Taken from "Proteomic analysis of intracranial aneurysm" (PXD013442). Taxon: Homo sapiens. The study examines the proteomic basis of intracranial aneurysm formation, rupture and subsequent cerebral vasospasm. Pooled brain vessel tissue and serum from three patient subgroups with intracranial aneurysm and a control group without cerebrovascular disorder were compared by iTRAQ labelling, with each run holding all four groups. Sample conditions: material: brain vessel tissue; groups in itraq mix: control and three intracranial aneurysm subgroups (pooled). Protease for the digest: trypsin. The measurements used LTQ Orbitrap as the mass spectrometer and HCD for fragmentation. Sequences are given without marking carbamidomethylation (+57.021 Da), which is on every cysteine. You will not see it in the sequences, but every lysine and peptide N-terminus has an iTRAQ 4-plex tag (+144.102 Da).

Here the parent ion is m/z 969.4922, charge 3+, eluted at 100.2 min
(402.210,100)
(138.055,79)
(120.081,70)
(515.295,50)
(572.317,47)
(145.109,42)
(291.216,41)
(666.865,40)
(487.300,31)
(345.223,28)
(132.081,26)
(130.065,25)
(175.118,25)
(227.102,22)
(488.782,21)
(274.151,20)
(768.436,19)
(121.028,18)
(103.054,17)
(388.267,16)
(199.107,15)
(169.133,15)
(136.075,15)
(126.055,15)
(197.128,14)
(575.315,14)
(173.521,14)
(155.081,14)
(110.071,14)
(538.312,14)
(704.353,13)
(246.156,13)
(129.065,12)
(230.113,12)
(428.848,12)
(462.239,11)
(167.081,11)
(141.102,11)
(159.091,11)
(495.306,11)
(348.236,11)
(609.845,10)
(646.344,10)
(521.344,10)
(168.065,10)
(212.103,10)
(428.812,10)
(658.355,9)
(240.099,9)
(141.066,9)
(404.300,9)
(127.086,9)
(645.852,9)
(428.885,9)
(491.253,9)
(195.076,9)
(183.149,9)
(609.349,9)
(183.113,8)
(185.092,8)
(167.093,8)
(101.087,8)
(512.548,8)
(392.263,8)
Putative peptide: EQLGPVTQEFWDNLEKETEGLR
Reliability: 0.99
PTMs: only the fixed ones; Molecular formula: C123[13C]6H200N32[15N]2O42; Cleavages seen: 12 of 21; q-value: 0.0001; From protein: Apolipoprotein A-I (APOA1, P02647); Residues: 86-107
Peaks accounted for:
- immonium F, 120.08
- int GP-CO, 127.09
- tag ion, 145.11
- int GP, 155.08
- immonium W, 159.09
- int PV-CO, 169.13
- y(1), 175.12
- int PV, 197.13
- int TQ-H2O, 212.10
- int TQ, 230.11
- a(1), 246.16
- b(1), 274.15
- y(3), 345.22
- b(2), 402.21
- a(3), 487.30
- y(7)^2, 488.78
- b(3), 515.30
- b(4), 572.32
- y(5), 575.32
- y(9)^2, 609.85
- y(10)-NH3^2, 658.36
- y(10)^2, 666.87
- y(6), 704.35
- b(6), 768.44